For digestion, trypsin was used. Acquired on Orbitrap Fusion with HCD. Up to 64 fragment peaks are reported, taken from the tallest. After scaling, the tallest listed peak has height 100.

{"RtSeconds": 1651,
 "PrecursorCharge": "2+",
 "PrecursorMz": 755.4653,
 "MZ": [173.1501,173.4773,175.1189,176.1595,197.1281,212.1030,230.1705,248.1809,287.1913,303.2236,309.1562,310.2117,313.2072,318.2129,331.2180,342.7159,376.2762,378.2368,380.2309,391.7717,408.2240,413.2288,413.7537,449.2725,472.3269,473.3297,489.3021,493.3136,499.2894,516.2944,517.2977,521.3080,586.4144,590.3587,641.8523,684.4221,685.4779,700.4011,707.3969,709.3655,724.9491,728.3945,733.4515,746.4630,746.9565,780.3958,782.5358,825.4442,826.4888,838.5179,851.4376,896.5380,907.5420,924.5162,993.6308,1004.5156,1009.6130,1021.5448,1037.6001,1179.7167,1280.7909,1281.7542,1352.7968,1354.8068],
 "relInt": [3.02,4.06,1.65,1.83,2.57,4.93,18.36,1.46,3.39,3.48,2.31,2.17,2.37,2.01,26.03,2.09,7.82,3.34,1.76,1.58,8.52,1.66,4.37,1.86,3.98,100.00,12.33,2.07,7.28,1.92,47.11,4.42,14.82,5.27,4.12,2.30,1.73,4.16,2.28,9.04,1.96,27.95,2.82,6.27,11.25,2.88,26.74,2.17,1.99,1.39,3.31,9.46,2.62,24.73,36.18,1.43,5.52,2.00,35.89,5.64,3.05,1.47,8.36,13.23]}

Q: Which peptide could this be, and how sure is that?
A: (tmt)-TWPNPVIPK(tmt) 0.99

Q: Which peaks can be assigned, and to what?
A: 376.28 -> y1, 473.33 -> y2, 586.41 -> y3, 685.48 -> y4, 782.54 -> y5, 391.77 -> y5²⁺, 993.63 -> y7, 1179.72 -> y8, 590.36 -> y8²⁺, 331.22 -> b1, 517.30 -> b2, 728.39 -> b4, 825.44 -> b5, 924.52 -> b6, 1037.60 -> b7, 499.29 -> b2-H2O, 303.22 -> a1, 489.30 -> a2, 700.40 -> a4, 746.46 -> precursor-H2O²⁺, 746.96 -> precursor-NH3²⁺, 197.13 -> int(PV), 212.10 -> int(PN), 309.16 -> int(PNP), 310.21 -> int(PVI), 408.22 -> int(PNPV), 521.31 -> int(PNPVI), 230.17 -> intact tag

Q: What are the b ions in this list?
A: b1, b2, b4, b5, b6 and b7.

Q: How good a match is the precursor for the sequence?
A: Theoretical m/z 755.4633; mass error +2.6 ppm.

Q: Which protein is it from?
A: Intraflagellar transport protein 122 homolog (IFT122, H9CTG6), residues 1137 to 1145.